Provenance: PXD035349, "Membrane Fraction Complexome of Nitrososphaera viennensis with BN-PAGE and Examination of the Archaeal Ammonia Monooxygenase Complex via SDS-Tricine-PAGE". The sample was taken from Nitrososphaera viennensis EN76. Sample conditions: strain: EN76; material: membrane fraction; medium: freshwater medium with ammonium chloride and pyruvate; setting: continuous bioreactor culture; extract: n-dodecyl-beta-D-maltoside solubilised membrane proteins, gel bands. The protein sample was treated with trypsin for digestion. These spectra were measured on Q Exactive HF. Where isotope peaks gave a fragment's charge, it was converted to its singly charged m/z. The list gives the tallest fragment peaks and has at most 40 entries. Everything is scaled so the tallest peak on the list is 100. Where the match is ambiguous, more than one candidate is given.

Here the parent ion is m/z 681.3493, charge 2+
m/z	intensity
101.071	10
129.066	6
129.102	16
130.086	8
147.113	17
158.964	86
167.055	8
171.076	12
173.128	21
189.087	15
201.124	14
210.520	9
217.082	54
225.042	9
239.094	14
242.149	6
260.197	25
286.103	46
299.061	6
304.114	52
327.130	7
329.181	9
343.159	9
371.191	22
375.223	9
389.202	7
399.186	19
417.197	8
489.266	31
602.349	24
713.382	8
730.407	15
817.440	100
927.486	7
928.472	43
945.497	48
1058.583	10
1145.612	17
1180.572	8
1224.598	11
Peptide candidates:
1. TDSLQSQINDLK: confident, 99%
Formula: C56H96N16O23; Precursor error: +0.5 ppm; Matched intensity: 77%; Backbone bonds with an ion: 10 of 11; Protein: DUF11 domain-containing protein (NVIE_000940, A0A060HFX5); Observed mass: 1360.684 Da; Stretches of unproven order: T1-D2
Interpreted peaks:
- 101.071: Imm-Q
- 129.102: y1-H2O+
- 130.086: y1-NH3+
- 147.113: y1+
- 173.128: int(SL-CO)
- 189.087: a2+
- 201.124: int(SL)
- 217.082: b2+
- 242.149: int(LQ)
- 260.197: y2+
- 286.103: b3-H2O+
- 304.114: b3+
- 329.181: int(SLQ)
- 343.159: int(IND)
- 375.223: y3+
- 389.202: a4+
- 399.186: b4-H2O+
- 417.197: b4+
- 489.266: y4+
- 602.349: y5+
- 713.382: y6-NH3+
- 730.407: y6+
- 817.440: y7+
- 927.486: y8-H2O+
- 928.472: y8-NH3+
- 945.497: y8+
- 1058.583: y9+
- 1145.612: y10+